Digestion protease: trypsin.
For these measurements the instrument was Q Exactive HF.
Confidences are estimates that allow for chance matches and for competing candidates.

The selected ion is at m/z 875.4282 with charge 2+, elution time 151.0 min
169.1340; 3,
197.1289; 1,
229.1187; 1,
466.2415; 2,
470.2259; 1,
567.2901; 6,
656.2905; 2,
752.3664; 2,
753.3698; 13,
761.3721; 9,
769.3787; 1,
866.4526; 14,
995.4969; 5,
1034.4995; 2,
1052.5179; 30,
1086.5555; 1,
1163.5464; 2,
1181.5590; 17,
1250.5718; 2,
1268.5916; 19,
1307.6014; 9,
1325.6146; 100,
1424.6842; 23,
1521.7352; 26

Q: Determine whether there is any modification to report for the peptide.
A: No.

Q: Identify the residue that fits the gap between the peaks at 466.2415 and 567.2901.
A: Gap of 101.0486 observed, consistent with residue mass 101.0477 for threonine (T).

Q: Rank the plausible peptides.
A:
* VEPVGSEGELWTSGFR (confident)

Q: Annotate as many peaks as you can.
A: 466.24 (y4) | 567.29 (y5) | 753.37 (y6) | 866.45 (y7) | 995.50 (y8) | 1052.52 (y9) | 1181.56 (y10) | 1268.59 (y11) | 1325.61 (y12) | 1424.68 (y13) | 1521.74 (y14) | 761.37 (y14^2) | 229.12 (b2) | 1034.50 (y9-H2O) | 1163.55 (y10-H2O) | 1250.57 (y11-H2O) | 1307.60 (y12-H2O) | 752.37 (y14-H2O^2) | 169.13 (internal PV-CO) | 197.13 (internal PV) | 470.23 (internal PVGSE)

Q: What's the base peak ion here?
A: m/z 1325.6146 corresponds to y12, i.e. the last 12 residues (GSEGELWTSGFR), charge 1+.

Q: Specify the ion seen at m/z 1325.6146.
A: Peak at m/z 1325.6146, assigned y12: the last 12 residues (GSEGELWTSGFR), charge 1+.

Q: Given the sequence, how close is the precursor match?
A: Calculated m/z 875.4258 implies an error of +2.8 ppm.

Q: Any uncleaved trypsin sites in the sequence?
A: It has none.